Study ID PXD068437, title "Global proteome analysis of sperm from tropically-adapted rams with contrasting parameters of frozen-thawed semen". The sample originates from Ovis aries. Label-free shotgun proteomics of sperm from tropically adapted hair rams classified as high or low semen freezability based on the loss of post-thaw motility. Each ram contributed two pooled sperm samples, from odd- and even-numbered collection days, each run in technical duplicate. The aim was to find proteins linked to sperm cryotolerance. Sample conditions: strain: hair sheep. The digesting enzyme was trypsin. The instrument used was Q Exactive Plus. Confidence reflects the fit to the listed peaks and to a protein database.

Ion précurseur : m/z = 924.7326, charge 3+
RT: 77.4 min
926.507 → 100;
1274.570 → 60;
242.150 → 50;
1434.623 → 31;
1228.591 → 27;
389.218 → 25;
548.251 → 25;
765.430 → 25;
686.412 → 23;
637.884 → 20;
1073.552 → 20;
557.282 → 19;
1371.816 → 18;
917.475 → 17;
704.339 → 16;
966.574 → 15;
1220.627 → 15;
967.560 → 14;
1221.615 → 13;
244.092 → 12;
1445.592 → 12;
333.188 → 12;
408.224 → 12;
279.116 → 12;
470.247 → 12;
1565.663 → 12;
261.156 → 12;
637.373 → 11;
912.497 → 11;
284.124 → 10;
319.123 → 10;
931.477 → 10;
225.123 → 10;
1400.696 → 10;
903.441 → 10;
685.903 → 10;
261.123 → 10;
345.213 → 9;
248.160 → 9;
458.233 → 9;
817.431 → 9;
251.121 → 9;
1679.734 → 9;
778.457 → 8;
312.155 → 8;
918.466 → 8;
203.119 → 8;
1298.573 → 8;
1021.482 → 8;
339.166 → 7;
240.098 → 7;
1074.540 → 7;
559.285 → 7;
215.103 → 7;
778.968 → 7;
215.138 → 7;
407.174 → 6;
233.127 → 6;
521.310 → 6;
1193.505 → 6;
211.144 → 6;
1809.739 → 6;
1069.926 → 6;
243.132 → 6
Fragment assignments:
225.123,b_2-NH3
242.150,b_2
333.188,y_3
389.218,b_3
407.174,QFM internal
470.247,y_4
557.282,y_5
817.431,y_7
931.477,y_8
1434.623,y_12
1565.663,y_13
Assignment: LQFMVQGC[Carbamidomethyl]ENMC[Carbamidomethyl]PS[Formyl]MNLFSHGTR
ID confidence: fairly high, 85%
PTMs: carbamidomethylation on C8, carbamidomethylation on C12 and formylation on S14
Error: +0.5 ppm
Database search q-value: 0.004
Species: Ovis aries
Observed mass: 2771.176 Da
Residues whose order the peaks leave open: L1-Q2, M4-N10, C12-M15, L17-F18, G21-R23